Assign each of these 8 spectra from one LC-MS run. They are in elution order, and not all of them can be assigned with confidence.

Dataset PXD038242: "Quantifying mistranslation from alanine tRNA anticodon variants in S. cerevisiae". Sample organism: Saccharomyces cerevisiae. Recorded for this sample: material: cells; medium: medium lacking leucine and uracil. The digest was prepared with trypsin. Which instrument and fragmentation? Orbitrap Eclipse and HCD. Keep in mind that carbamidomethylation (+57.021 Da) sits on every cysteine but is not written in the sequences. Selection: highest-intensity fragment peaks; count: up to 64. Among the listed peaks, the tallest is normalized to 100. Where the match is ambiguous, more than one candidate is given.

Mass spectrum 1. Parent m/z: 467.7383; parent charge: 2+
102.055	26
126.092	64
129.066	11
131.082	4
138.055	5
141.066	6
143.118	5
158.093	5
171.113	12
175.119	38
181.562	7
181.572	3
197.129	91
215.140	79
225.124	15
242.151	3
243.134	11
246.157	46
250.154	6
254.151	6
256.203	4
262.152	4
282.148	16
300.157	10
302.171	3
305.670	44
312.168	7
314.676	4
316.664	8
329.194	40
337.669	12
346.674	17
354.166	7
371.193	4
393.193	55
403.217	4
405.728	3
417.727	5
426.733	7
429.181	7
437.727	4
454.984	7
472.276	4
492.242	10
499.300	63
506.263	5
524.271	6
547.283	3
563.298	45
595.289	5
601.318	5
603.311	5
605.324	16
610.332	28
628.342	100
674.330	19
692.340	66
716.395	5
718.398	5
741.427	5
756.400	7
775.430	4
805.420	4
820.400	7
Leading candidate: ELEK(+42.01)M(+15.99)AR
Estimated confidence: firm, 98%
Assignments:
102.055	26	a1
126.092	64	immonium K(ac)-NH3
129.066	11	n/a
131.082	4	n/a
138.055	5	n/a
141.066	6	n/a
143.118	5	immonium K(ac)
158.093	5	y1-NH3
171.113	12	n/a
175.119	38	y1
181.562	7	n/a
181.572	3	n/a
197.129	91	n/a
215.140	79	a2
225.124	15	b2-H2O
242.151	3	n/a
243.134	11	b2
246.157	46	y2
250.154	6	n/a
254.151	6	n/a
256.203	4	n/a
262.152	4	n/a
282.148	16	EK(+42.01)-H2O internal
300.157	10	EK(+42.01) internal
302.171	3	n/a
305.670	44	n/a
312.168	7	n/a
314.676	4	y5-CH4SO++
316.664	8	n/a
329.194	40	y3-CH4SO
337.669	12	y5-H2O++
346.674	17	y5++
354.166	7	b3-H2O
371.193	4	n/a
393.193	55	y3
403.217	4	y6++
405.728	3	n/a
417.727	5	n/a
426.733	7	n/a
429.181	7	n/a
437.727	4	n/a
454.984	7	n/a
472.276	4	n/a
492.242	10	n/a
499.300	63	y4-CH4SO
506.263	5	n/a
524.271	6	b4-H2O
547.283	3	n/a
563.298	45	y4
595.289	5	n/a
601.318	5	n/a
603.311	5	n/a
605.324	16	n/a
610.332	28	n/a
628.342	100	y5-CH4SO
674.330	19	y5-H2O
692.340	66	y5
716.395	5	n/a
718.398	5	n/a
741.427	5	y6-CH4SO
756.400	7	n/a
775.430	4	n/a
805.420	4	y6
820.400	7	n/a

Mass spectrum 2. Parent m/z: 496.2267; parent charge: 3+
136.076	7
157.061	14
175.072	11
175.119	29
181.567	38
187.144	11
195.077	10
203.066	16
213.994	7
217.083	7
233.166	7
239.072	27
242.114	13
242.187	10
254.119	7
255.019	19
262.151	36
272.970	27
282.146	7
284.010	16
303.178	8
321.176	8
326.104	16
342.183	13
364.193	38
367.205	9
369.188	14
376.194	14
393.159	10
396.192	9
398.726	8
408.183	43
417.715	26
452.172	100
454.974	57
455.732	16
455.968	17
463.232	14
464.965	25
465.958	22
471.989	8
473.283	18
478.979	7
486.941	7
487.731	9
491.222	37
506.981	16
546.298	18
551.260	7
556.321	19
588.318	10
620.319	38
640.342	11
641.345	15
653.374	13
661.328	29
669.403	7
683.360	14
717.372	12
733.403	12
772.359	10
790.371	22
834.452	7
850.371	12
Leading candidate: K(+42.01)VDDHSGCIEER
Estimated confidence: speculative, 30%
Assignments:
136.076	7	n/a
157.061	14	n/a
175.072	11	n/a
175.119	29	y1
181.567	38	n/a
187.144	11	n/a
195.077	10	n/a
203.066	16	n/a
213.994	7	n/a
217.083	7	n/a
233.166	7	n/a
239.072	27	n/a
242.114	13	n/a
242.187	10	a2
254.119	7	n/a
255.019	19	n/a
262.151	36	n/a
272.970	27	n/a
282.146	7	n/a
284.010	16	n/a
303.178	8	n/a
321.176	8	n/a
326.104	16	n/a
342.183	13	n/a
364.193	38	n/a
367.205	9	n/a
369.188	14	n/a
376.194	14	n/a
393.159	10	n/a
396.192	9	n/a
398.726	8	n/a
408.183	43	n/a
417.715	26	n/a
452.172	100	n/a
454.974	57	n/a
455.732	16	n/a
455.968	17	n/a
463.232	14	n/a
464.965	25	n/a
465.958	22	n/a
471.989	8	n/a
473.283	18	n/a
478.979	7	n/a
486.941	7	n/a
487.731	9	n/a
491.222	37	n/a
506.981	16	n/a
546.298	18	y4
551.260	7	n/a
556.321	19	n/a
588.318	10	n/a
620.319	38	n/a
640.342	11	n/a
641.345	15	n/a
653.374	13	n/a
661.328	29	n/a
669.403	7	n/a
683.360	14	n/a
717.372	12	n/a
733.403	12	n/a
772.359	10	n/a
790.371	22	n/a
834.452	7	n/a
850.371	12	y7

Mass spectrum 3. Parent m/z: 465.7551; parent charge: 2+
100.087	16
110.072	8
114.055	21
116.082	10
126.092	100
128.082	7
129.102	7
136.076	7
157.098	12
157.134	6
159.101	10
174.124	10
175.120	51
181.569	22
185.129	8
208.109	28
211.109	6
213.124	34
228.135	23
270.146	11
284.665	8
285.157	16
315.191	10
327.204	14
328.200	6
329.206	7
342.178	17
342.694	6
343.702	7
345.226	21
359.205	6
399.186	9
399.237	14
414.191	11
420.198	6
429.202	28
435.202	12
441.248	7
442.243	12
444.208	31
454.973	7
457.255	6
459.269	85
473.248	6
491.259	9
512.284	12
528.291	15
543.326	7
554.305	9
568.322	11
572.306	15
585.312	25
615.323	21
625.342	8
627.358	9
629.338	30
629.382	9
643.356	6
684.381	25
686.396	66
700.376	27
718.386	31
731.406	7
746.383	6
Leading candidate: unknown

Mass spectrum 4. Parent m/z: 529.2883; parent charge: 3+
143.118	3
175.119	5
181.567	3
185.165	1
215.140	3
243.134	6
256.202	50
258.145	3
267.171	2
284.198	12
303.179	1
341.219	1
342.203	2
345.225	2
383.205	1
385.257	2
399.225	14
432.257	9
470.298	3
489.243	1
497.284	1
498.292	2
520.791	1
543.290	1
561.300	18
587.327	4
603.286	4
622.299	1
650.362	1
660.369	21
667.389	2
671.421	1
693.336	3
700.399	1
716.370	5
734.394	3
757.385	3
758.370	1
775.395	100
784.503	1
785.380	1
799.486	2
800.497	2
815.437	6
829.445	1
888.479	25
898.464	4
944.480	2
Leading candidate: no peptide assigned

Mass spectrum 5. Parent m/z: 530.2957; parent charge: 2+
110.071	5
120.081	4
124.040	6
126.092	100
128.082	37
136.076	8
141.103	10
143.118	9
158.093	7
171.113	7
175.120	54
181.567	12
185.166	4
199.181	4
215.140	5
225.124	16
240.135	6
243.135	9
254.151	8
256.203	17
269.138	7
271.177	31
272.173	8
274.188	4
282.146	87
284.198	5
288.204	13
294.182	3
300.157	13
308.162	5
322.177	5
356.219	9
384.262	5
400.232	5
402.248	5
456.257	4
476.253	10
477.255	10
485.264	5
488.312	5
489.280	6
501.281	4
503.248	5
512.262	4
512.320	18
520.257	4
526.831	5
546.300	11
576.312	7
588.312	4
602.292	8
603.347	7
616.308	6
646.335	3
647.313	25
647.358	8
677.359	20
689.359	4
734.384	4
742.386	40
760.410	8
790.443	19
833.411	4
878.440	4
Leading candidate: LGELTSK(+42.01)NR
Estimated confidence: tentative, 55%
Assignments:
110.071	5	n/a
120.081	4	n/a
124.040	6	n/a
126.092	100	immonium K(ac)-NH3
128.082	37	n/a
136.076	8	n/a
141.103	10	n/a
143.118	9	a2
158.093	7	y1-NH3
171.113	7	b2
175.120	54	y1
181.567	12	n/a
185.166	4	n/a
199.181	4	n/a
215.140	5	n/a
225.124	16	n/a
240.135	6	n/a
243.135	9	n/a
254.151	8	n/a
256.203	17	n/a
269.138	7	n/a
271.177	31	n/a
272.173	8	n/a
274.188	4	n/a
282.146	87	b3-H2O
284.198	5	n/a
288.204	13	n/a
294.182	3	n/a
300.157	13	b3
308.162	5	n/a
322.177	5	n/a
356.219	9	n/a
384.262	5	n/a
400.232	5	n/a
402.248	5	n/a
456.257	4	n/a
476.253	10	n/a
477.255	10	n/a
485.264	5	n/a
488.312	5	n/a
489.280	6	n/a
501.281	4	n/a
503.248	5	n/a
512.262	4	n/a
512.320	18	n/a
520.257	4	n/a
526.831	5	n/a
546.300	11	y4
576.312	7	n/a
588.312	4	n/a
602.292	8	n/a
603.347	7	n/a
616.308	6	n/a
646.335	3	n/a
647.313	25	n/a
647.358	8	n/a
677.359	20	n/a
689.359	4	n/a
734.384	4	n/a
742.386	40	n/a
760.410	8	n/a
790.443	19	n/a
833.411	4	n/a
878.440	4	n/a

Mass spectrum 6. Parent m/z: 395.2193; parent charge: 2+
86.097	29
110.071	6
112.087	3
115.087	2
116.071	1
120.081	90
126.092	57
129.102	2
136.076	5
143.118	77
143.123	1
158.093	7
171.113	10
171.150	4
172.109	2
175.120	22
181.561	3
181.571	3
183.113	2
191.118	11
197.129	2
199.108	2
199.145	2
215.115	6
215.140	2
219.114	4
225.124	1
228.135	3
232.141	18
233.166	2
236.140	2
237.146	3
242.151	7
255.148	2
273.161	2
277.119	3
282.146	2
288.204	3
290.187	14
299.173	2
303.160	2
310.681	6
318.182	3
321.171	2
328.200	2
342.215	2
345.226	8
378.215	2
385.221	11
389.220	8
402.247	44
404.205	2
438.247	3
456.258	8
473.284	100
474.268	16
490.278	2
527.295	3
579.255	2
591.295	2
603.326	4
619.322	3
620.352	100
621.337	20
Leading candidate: none found

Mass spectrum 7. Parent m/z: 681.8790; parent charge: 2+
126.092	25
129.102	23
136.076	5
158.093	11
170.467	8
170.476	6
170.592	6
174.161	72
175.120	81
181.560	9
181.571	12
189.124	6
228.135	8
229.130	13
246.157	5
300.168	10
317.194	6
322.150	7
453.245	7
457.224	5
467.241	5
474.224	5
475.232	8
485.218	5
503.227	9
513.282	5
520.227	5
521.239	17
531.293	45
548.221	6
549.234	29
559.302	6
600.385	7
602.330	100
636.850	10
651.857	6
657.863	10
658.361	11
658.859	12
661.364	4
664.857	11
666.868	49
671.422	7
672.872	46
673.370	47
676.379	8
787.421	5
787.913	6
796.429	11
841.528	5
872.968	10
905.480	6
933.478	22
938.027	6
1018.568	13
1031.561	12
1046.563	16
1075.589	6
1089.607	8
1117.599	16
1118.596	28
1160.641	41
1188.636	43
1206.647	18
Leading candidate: none found

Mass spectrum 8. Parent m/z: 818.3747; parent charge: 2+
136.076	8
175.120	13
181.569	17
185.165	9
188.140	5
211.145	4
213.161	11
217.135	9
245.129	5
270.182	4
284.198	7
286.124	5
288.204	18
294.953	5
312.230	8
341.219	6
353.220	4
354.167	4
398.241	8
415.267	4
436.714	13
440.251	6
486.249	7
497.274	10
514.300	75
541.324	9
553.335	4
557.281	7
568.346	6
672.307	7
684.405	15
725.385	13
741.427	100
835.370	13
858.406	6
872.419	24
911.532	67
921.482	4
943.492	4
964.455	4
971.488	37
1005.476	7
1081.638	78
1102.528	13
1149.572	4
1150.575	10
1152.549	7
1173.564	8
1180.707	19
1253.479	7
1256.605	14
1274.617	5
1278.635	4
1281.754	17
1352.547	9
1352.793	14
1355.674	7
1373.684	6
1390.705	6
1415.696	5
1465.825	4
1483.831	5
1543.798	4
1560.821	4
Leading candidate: no reliable match